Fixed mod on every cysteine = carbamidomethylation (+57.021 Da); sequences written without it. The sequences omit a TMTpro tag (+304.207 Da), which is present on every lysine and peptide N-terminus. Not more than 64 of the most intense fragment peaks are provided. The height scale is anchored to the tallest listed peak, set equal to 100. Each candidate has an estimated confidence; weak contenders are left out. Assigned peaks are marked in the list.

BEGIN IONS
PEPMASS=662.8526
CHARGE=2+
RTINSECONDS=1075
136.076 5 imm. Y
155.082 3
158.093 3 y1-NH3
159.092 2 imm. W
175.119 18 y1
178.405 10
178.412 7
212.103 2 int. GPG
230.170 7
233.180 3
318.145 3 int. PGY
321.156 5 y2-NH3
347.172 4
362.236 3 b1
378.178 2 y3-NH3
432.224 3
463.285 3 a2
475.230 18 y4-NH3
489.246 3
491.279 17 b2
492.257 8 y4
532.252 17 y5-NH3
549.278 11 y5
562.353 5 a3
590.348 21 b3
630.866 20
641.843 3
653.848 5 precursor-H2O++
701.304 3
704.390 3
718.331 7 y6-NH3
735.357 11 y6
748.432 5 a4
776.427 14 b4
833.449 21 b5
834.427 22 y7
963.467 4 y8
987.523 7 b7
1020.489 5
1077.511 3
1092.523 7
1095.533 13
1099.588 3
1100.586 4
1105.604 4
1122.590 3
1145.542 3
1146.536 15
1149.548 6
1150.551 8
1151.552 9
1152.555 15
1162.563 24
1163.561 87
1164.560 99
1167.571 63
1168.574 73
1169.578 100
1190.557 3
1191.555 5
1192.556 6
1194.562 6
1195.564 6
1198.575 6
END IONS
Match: GEVWGPGYR
Match confidence: confident, 99%
Modified residues: only the fixed ones; Elemental formula: C55[13C]7H90N14[15N]2O16; Theoretical neutral mass: 1323.6896 Da; Mass error: +0.8 ppm; Bond coverage: 7 of 8; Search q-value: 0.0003; Organism: Homo sapiens; Neutral mass: 1323.691 Da; Order not fixed by the main ion series: P6-G7

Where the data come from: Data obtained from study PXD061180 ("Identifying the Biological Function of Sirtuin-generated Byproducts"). The sample is from Homo sapiens. Sample conditions: strain: HCT116; material: cell lysate; extract: soluble fraction after 48-58 °C heat gradient; multiplexed treatments: water control, O-acetyl-ADP-ribose, ADP-ribose, nicotinamide, NAD, AMP (1 mM each). The digesting enzyme was trypsin. MS/MS on Orbitrap Fusion Lumos, fragmentation by HCD.